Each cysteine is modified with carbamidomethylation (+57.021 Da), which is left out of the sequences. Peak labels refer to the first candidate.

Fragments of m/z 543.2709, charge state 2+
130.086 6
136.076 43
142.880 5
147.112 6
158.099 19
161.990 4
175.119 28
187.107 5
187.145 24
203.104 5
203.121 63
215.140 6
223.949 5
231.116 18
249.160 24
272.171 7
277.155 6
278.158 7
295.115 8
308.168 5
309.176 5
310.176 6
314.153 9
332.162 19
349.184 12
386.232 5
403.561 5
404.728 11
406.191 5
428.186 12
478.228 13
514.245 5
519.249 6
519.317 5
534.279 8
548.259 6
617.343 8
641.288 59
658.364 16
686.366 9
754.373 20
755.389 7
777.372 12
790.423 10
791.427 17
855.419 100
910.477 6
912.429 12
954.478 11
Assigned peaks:
175.119,y1+
349.184,y3+
478.228,y4+
641.288,y5+
754.373,y6+
855.419,y7+
954.478,y8+
231.116,b2+
332.162,b3+
314.153,b3-H2O+
203.121,a2+
187.145,internal-TI-CO
215.140,internal-TI
249.160,internal-IY-CO
277.155,internal-IY
136.076,immonium Y
Ranked matches:
1) MVTIYESSR: high
Modified residues: none
Molecular formula: C46H76N12O16S
Monoisotopic mass: 1084.5223 Da
Precursor error: +4.6 ppm
Share of listed intensity explained: 64%
Protein match: Immunoglobulin superfamily member 10 (Igsf10, Q3V1M1)
Taxon: Mus musculus
Order taken from the database: none

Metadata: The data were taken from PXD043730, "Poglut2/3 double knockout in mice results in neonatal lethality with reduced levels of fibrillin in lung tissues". Sample: Mus musculus. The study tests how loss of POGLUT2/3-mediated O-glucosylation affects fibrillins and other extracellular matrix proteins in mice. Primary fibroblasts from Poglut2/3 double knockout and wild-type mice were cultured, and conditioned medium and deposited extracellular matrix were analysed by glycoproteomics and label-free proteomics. Peptides were generated by digestion with trypsin. Fragmentation was carried out by HCD, with Q Exactive as the instrument.